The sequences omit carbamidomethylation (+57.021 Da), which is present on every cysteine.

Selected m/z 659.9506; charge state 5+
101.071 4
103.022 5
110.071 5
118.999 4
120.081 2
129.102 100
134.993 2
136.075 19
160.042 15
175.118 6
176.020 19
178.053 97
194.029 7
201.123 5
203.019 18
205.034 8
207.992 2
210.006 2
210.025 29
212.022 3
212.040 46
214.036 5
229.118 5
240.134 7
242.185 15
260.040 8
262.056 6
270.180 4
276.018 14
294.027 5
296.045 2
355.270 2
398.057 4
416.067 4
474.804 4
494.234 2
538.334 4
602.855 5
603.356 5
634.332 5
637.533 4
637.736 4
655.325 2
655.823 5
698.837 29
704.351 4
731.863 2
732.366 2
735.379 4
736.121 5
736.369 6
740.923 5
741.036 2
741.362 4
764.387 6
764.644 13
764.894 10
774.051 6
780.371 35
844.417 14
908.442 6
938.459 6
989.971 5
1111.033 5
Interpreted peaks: 175.118 y1 +R; 655.325 y10 2+; 698.837 y11 2+ +S; 780.371 y12 2+ +Y; 844.417 y13 2+ +K; 908.442 y14 2+ +Q; 989.971 y15 2+ +Y; 1111.033 y17 2+ +EL; 741.036 y17 3+; 774.051 y18 3+ +V; 938.459 y22 3+; 242.185 b2 +LK; 355.270 b3 +L; 538.334 b9 2+; 602.855 b10 2+ +E; 740.923 b12 2+ +LY; 634.332 y5-H2O; 494.234 int(VEQH); 101.071 Q immonium; 110.071 H immonium; 136.075 Y immonium; 603.356 b10 2+ isotope
Best hit: LKLKVEQHVELYQKYSNNSWRYLSNR - 0.99
Error: -2.9 ppm | Bond coverage: 13 of 25 | Organism: Homo sapiens | Measured neutral mass: 3294.717 Da

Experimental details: The material is from Homo sapiens. The study examines whether PAD2 enzymatically citrullinates the latency-associated peptide (LAP) of TGF-beta1 and maps the modified arginines. LAP incubated with PAD2 is compared with LAP alone by LC-MS/MS, partly using inclusion-list acquisition. Recombinant LAP of TGF-beta1 incubated with or without PAD2, digested and analysed by LC-MS/MS on a Q Exactive, including inclusion-list targeted MS/MS runs. Digestion of the proteins employed trypsin. Fragmentation = HCD.